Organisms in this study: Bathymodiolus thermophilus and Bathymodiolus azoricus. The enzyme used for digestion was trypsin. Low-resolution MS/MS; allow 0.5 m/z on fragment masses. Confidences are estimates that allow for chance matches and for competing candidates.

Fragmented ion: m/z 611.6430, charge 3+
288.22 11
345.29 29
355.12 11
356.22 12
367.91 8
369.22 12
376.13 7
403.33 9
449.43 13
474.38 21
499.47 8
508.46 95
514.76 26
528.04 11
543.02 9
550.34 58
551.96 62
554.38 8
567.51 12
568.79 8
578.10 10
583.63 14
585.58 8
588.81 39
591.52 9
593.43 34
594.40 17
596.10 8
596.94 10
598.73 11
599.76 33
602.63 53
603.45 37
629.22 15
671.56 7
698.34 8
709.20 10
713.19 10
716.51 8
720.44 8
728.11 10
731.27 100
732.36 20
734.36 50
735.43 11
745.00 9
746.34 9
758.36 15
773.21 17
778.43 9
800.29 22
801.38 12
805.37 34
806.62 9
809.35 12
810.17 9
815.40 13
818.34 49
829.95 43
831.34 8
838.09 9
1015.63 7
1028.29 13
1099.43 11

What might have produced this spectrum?
M(+15.99)EVELLSPIAMEEGLR (prob. 99%)

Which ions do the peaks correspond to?
731.27: b6; 508.46: y9++; 551.96: y10++; 550.34: b10++; 734.36: y6; 818.34: b7; 829.95: b15++; 805.37: y7; 345.29: y3; 514.76: b9++; 800.29: b7-H2O; 474.38: y4; 732.36: b6 13C; 449.43: b8-H2O++; 801.38: b7-H2O 13C; 735.43: y6 13C; 288.22: y2; 1099.43: b10; 745.00: b13++; 403.33: y7++; 499.47: y9-H2O++; 716.51: y6-H2O; 367.91: y6++; 1015.63: y9; 671.56: b12-H2O++; 376.13: b3